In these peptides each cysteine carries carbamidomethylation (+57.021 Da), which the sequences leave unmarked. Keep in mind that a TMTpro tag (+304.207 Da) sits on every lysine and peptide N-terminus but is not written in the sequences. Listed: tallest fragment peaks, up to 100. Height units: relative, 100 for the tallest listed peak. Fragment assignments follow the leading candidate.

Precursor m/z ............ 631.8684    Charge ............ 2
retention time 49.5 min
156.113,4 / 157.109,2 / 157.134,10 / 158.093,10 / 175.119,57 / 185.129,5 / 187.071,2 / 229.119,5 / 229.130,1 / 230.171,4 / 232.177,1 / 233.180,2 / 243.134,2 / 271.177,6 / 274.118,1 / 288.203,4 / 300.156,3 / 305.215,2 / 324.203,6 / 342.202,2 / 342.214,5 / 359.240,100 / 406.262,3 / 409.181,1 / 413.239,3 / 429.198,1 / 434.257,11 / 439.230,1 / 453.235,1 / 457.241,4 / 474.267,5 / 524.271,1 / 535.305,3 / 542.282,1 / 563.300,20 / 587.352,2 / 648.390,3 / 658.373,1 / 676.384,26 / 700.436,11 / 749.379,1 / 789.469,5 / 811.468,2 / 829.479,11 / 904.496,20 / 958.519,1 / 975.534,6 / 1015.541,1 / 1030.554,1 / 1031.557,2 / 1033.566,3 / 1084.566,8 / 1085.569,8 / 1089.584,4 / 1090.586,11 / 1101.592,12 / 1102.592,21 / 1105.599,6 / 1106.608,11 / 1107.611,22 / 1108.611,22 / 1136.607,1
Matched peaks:
359.240,y3
175.119,y1
676.384,b3
563.300,b2
904.496,b5
700.436,y6
434.257,b1
829.479,y7
157.134,internal AI-CO
158.093,y1-NH3
975.534,b6
271.177,y2-NH3
185.129,internal AI
789.469,b4
474.267,y4
229.119,internal ID
342.214,y3-NH3
288.203,y2
457.241,y4-NH3
648.390,a3
413.239,internal LIDA
406.262,a1
300.156,internal IDA
535.305,a2
157.109,y1-H2O
587.352,y5
243.134,internal EL
305.215,intact tag
811.468,y7-H2O
342.202,internal LID
187.071,internal DA
658.373,b3-H2O
First choice: EELIDAIR
Assignment confidence: 0.65
Close rivals: EEIIDAIR (0.35)

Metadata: Material from Rattus norvegicus was analysed. The sample: material: whole brain. Peptides were generated by digestion with trypsin. MS2 spectra: HCD, acquired on Orbitrap Fusion.